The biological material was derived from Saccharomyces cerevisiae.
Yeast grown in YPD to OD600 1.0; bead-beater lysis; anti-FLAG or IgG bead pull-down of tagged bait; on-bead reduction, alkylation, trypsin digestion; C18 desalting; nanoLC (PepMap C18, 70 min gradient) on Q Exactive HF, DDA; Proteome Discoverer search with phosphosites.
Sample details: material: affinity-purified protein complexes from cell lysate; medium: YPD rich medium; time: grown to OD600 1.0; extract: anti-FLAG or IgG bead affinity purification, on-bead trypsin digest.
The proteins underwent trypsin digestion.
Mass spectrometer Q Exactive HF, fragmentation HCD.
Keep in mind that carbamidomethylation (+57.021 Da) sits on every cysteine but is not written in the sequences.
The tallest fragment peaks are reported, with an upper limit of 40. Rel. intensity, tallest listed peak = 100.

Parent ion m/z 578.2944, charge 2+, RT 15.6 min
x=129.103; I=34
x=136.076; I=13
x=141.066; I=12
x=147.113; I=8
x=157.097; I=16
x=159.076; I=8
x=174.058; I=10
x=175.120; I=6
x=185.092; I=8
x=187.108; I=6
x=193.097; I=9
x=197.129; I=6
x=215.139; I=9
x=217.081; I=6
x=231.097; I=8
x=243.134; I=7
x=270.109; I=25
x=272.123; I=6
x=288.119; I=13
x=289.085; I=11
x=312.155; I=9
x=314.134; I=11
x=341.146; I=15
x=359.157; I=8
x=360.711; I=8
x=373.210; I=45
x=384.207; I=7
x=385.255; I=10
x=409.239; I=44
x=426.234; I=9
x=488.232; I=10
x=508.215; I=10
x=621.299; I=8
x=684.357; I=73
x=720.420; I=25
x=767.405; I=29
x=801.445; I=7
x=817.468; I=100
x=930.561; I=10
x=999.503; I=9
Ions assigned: 147.113: y1, 373.210: y3, 488.232: y4, 684.357: y6, 999.503: y9, 157.097: b2, 272.123: b3, 359.157: b4, 341.146: b4-H2O, 129.103: a2, 312.155: int. PVD
Interpretation: GVDSIPVDPEK
Confidence: fairly confident
Alternatives: nothing close
Formula: C50H82N12O19 | Calculated monoisotopic mass: 1154.5819 Da | Bonds covered: 7 of 10 | Species: Saccharomyces cerevisiae | Precursor neutral mass: 1154.574 Da | Specificity: one end was not made by the enzyme | Order taken from the database: G1-V2, P6-V7, P9-E10